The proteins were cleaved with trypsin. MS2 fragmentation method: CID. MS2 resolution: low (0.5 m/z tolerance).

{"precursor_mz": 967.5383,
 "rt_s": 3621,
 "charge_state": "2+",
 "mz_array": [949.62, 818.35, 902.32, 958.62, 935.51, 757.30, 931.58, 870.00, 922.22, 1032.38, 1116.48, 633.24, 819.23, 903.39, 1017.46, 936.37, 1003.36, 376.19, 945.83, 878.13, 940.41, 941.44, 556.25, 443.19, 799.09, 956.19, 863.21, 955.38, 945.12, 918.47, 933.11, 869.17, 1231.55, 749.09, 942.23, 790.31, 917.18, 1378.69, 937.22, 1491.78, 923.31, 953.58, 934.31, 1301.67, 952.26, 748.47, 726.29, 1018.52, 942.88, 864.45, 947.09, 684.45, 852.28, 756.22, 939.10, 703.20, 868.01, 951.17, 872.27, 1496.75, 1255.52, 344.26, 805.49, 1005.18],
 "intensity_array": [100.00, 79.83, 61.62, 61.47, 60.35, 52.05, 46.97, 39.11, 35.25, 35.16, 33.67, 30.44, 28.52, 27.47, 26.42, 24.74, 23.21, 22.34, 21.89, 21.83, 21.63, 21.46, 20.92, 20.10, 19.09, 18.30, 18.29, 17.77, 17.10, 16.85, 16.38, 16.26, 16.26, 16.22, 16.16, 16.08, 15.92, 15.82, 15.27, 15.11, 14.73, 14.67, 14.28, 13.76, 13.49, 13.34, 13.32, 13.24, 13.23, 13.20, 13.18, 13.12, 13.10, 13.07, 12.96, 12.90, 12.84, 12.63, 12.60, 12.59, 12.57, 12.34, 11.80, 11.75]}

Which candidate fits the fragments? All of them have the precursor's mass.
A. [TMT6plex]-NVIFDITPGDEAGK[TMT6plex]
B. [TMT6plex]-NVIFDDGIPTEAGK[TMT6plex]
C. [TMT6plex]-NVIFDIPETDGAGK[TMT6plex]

Option A.

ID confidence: 99%
Ions assigned: 818.35 is b5; 902.32 is y7; 958.62 is parent-H2O++; 931.58 is b6; 1032.38 is b7; 1116.48 is y9; 633.24 is y4; 819.23 is b5 M+1; 903.39 is y7 M+1; 1003.36 is y8; 376.19 is y1; 556.25 is b3; 443.19 is b2; 1231.55 is y10; 790.31 is a5; 1378.69 is y11; 1491.78 is y12; 1301.67 is b10; 703.20 is b4